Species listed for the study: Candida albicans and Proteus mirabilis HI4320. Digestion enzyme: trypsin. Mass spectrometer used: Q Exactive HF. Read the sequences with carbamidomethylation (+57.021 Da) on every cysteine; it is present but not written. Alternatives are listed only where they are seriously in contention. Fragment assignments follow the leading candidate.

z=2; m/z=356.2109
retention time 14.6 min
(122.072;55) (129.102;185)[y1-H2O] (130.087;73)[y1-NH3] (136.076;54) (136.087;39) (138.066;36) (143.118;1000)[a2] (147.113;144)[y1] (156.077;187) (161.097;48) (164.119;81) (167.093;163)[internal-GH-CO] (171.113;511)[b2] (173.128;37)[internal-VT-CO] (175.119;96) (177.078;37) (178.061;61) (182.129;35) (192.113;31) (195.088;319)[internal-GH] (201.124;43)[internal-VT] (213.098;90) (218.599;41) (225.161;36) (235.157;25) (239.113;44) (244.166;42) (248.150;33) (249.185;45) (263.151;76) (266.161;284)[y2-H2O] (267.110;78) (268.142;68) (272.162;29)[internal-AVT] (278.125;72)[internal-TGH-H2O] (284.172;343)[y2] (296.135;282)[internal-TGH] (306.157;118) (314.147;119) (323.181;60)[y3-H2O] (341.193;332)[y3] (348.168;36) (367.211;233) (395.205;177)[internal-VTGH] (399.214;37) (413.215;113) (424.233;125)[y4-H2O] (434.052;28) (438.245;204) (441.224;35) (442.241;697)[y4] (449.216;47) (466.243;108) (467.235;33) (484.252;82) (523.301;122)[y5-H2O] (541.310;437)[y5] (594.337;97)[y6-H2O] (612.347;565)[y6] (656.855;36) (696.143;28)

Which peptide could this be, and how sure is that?
VAVTGHK
Assignment confidence: 0.99
Other contenders: none found

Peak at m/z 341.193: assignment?
The peak at m/z 341.193 is the ion y3, which here means the last 3 residues (GHK), charge 1+.